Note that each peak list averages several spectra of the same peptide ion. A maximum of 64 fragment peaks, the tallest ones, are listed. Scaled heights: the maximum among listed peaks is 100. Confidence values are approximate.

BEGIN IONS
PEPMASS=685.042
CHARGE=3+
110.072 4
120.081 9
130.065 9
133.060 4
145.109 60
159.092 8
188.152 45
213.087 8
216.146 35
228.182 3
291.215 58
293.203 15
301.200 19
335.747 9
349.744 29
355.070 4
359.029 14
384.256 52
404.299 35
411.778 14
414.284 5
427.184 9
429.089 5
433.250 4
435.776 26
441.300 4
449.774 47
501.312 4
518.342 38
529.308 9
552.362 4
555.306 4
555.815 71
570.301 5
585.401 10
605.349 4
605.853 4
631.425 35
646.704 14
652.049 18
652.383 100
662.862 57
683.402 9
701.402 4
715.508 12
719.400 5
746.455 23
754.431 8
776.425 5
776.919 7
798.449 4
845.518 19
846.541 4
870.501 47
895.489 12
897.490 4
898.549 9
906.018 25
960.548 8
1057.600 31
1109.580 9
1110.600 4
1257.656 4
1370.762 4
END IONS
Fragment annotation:
291.22 y1
404.30 y2
518.34 y3
631.43 y4
746.46 y5
845.52 y6
960.55 y7
1057.60 y8
529.31 y8++
216.15 b1
585.40 b3
293.20 b3++
349.74 b4++
433.25 b5++
501.31 y3-NH3
1257.66 y10-H3PO4
1370.76 y11-H3PO4
870.50 y13-H3PO4++
384.26 b5-H3PO4++
898.55 b6-H3PO4
449.77 b6-H3PO4++
555.82 b8-H3PO4++
605.35 b9-H3PO4++
662.86 b10-H3PO4++
719.40 b11-H3PO4++
776.43 b12-H3PO4++
188.15 a1
652.38 parent-H3PO4+++
213.09 internal PD
427.18 internal PDVD
145.11 cleaved tag
605.85 b9-H3PO4++ isotope
776.92 b12-H3PO4++ isotope
Interpretation: (itraq4)-APK(itraq4)IS(ph)MPDVDLNIK(itraq4), probability 0.99
Molecular formula: C80[13C]9H154N20[15N]3O27PS | Calculated monoisotopic mass: 2052.1056 Da | Order not shown by the fragments: P2-K3

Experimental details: Species of origin: Mus musculus. Spectra were acquired by HCD fragmentation.